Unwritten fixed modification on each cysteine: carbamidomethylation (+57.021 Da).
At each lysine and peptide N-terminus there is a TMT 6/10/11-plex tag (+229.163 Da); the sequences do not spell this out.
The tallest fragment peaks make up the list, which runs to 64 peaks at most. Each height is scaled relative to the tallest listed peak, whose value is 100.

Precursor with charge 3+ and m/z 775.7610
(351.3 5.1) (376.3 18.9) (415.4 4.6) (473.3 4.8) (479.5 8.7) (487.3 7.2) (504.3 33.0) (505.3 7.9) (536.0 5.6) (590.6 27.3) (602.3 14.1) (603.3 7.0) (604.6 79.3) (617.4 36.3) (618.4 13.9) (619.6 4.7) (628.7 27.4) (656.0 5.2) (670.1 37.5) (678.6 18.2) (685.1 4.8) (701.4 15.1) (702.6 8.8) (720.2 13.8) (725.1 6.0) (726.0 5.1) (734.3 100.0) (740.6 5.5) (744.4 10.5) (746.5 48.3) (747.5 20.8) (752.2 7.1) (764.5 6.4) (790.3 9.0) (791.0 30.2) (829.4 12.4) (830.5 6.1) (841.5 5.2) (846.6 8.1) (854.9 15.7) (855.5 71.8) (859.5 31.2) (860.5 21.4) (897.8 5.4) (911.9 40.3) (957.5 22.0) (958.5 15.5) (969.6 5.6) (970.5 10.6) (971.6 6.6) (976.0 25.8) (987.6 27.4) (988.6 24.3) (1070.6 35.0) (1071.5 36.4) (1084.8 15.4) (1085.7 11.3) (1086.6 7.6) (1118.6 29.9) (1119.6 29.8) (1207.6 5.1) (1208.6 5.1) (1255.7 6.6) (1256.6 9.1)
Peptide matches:
#1 NEEVQQLHMQLEIQK (0.99)
Modified residues: only the fixed ones
Molecular formula: C95[13C]8H171N25[15N]2O31S
Monoisotopic mass: 2324.2564 Da
Mass error: +2.0 ppm
Matched intensity: 67%
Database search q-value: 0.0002
From protein: A-kinase anchor protein 9 (AKAP9, Q99996)
Organism: Homo sapiens
Measured neutral mass: 2324.261 Da
Residues the ladder does not order: N1-E2
Interpreted peaks: 376.3 is y1 | 504.3 is y2 | 617.4 is y3 | 746.5 is y4 | 859.5 is y5 | 987.6 is y6 | 1118.6 is y7 | 1255.7 is y8 | 628.7 is y8^2 | 685.1 is y9^2 | 473.3 is b2 | 602.3 is b3 | 701.4 is b4 | 829.4 is b5 | 957.5 is b6 | 479.5 is b6^2 | 1070.6 is b7 | 536.0 is b7^2 | 1207.6 is b8 | 604.6 is b8^2 | 670.1 is b9^2 | 734.3 is b10^2 | 790.3 is b11^2 | 854.9 is b12^2 | 911.9 is b13^2 | 487.3 is y2-17 | 841.5 is y5-18 | 969.6 is y6-18 | 970.5 is y6-17 | 505.3 is y2+i | 603.3 is b3+i | 618.4 is y3+i | 702.6 is b4+i | 747.5 is y4+i | 830.5 is b5+i | 860.5 is y5+i | 958.5 is b6+i | 971.6 is y6-17+i

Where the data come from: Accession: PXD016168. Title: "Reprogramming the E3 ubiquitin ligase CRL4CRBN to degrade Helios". The material is from Homo sapiens. Conditions of this sample: run type: fraction series; strain: Jurkat; material: cells; health: T-cell acute lymphoblastic leukemia cell line; time: 4 hours; tmt channels: vehicle (DMSO) x3, ALV1 1 µM, ALV2 1 µM; fraction: 4. The peptides result from digestion with trypsin. Acquired on Orbitrap Fusion Lumos with CID. Expect fragment mass errors of up to 0.5 m/z.